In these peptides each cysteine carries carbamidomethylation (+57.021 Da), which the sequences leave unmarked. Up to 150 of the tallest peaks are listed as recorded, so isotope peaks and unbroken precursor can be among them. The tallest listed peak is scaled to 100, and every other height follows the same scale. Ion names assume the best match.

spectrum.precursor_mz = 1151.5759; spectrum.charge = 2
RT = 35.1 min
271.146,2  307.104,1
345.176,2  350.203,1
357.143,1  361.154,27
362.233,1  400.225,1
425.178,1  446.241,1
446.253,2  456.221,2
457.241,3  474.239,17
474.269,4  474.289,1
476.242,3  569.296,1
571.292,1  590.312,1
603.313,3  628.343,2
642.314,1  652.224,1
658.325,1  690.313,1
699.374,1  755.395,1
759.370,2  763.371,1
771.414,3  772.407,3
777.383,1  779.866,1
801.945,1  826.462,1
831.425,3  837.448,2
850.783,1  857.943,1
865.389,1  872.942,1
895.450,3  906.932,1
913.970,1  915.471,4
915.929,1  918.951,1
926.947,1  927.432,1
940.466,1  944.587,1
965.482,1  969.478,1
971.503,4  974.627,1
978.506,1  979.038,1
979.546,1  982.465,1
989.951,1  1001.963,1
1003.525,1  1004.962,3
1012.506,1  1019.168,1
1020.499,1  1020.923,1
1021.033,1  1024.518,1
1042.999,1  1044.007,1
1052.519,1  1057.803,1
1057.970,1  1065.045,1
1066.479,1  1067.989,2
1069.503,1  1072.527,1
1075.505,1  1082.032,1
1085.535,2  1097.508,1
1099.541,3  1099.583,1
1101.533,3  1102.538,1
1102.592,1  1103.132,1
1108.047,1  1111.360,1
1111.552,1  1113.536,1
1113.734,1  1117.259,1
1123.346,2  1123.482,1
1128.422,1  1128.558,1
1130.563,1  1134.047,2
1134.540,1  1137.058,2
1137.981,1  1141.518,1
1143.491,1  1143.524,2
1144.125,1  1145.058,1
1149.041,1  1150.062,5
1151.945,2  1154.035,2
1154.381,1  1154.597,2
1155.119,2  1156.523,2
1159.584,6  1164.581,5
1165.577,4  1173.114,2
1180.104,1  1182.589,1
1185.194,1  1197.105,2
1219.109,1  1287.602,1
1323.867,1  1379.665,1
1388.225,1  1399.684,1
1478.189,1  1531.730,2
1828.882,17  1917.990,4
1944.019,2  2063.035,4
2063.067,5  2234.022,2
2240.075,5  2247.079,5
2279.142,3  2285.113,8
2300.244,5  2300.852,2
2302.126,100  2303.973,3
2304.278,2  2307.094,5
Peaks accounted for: 474.27 y4 | 603.31 y5 | 831.43 y7 | 1531.73 y13 | 971.50 y17++ | 1021.03 y18++ | 361.15 b3 | 474.24 b4 | 571.29 b5 | 658.33 b6 | 771.41 b7 | 1101.53 b10 | 1828.88 b16 | 457.24 y4-NH3 | 699.37 y6-NH3 | 1012.51 y18-NH3++ | 456.22 b4-H2O | 969.48 b9-H2O | 2302.13 precursor | 1102.54 b10 isotope
ID: TCVIPSISENELQDLEQQAK (prob. 0.90)
Modifications: only the fixed ones; Calculated monoisotopic mass: 2301.1158 Da; Backbone bonds with an ion: 10 of 19; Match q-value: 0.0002; Protein's organism: Mus musculus

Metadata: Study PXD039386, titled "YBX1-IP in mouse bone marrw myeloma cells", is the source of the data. The sample derives from Mus musculus. Digestion: trypsin. Which instrument and fragmentation? Q Exactive HF and CID.